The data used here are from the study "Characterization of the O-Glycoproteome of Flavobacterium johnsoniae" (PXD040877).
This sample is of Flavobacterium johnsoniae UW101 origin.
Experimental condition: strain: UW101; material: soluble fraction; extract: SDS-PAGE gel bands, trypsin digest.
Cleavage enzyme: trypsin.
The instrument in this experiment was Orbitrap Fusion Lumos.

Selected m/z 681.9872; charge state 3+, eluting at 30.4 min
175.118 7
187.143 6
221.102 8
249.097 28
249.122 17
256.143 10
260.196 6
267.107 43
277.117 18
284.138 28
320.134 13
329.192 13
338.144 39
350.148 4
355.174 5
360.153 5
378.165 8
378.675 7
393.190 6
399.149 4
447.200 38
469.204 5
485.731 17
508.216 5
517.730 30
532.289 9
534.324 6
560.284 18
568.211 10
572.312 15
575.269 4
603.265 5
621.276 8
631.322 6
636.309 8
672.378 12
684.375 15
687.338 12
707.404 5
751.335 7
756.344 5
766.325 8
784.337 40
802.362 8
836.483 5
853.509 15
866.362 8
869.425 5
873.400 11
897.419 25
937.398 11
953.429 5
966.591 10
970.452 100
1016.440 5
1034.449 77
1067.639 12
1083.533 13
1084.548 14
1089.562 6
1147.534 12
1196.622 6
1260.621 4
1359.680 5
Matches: {"EHAPWYIIPADDKDM[+15.9949]AR": "99%"}
Calculated monoisotopic mass: 2042.9520 Da
Protein: Polyphosphate kinase-2-related domain-containing protein (Fjoh_5030, A5F9T8)
Measured neutral mass: 2042.940 Da
Residues whose order the peaks leave open: E1-H2, P4-W5, M15-A16
Fragment matches:
m/z 175.118: y1
m/z 393.190: y3
m/z 508.216: y4
m/z 636.309: y5
m/z 751.335: y6
m/z 866.362: y7
m/z 937.398: y8
m/z 469.204: y8(2+)
m/z 1034.449: y9
m/z 517.730: y9(2+)
m/z 1147.534: y10
m/z 1260.621: y11
m/z 267.107: b2
m/z 338.144: b3
m/z 621.276: b5
m/z 784.337: b6
m/z 897.419: b7
m/z 329.192: y3-CH4SO
m/z 572.312: y5-CH4SO
m/z 687.338: y6-CH4SO
m/z 802.362: y7-CH4SO
m/z 873.400: y8-CH4SO
m/z 970.452: y9-CH4SO
m/z 1016.440: y9-H2O
m/z 485.731: y9-CH4SO(2+)
m/z 1083.533: y10-CH4SO
m/z 1196.622: y11-CH4SO
m/z 1359.680: y12-CH4SO
m/z 249.097: b2-H2O
m/z 320.134: b3-H2O
m/z 603.265: b5-H2O
m/z 766.325: b6-H2O
m/z 756.344: a6
m/z 869.425: a7
m/z 256.143: PW-CO internal
m/z 284.138: PW internal
m/z 350.148: WY internal
m/z 355.174: APW internal
m/z 399.149: PADD internal
m/z 447.200: PWY internal
m/z 560.284: PWYI internal